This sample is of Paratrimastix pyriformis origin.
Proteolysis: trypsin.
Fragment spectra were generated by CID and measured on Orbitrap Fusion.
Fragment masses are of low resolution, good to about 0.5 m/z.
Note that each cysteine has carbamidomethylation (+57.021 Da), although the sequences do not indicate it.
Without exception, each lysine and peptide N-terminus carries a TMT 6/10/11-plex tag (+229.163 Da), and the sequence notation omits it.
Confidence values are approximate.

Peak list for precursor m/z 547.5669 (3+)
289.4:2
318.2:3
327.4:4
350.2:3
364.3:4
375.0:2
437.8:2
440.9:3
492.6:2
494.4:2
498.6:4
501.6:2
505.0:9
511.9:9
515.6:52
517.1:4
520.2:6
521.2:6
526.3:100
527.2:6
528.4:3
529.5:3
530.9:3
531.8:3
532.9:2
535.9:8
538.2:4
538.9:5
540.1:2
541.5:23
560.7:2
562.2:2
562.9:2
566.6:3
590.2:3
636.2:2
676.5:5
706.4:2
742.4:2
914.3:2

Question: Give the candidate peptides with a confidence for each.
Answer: NM(ox)VHM(ox)MDECGR
Probability correct: 85%
Not ruled out: NM(ox)VHMM(ox)DECGR [15%]
The peaks do not settle the modification site.

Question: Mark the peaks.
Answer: 364.3 -> b4^2 | 521.2 -> y4 | 526.3 -> y8^2 | 541.5 -> parent-H2O^3 | 560.7 -> b7^2 | 590.2 -> b3 | 636.2 -> y5 | 914.3 -> y7

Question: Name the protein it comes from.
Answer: NAD(P) transhydrogenase, mitochondrial (PAPYR_8461, B0F474), residues 871 to 881.

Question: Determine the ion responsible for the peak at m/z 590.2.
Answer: Peak m/z 590.2 -> b3: the first 3 residues (NMV), charge 1+.

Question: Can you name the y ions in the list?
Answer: y4, y5, y7 and y8.

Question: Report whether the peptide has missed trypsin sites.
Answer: The peptide contains none.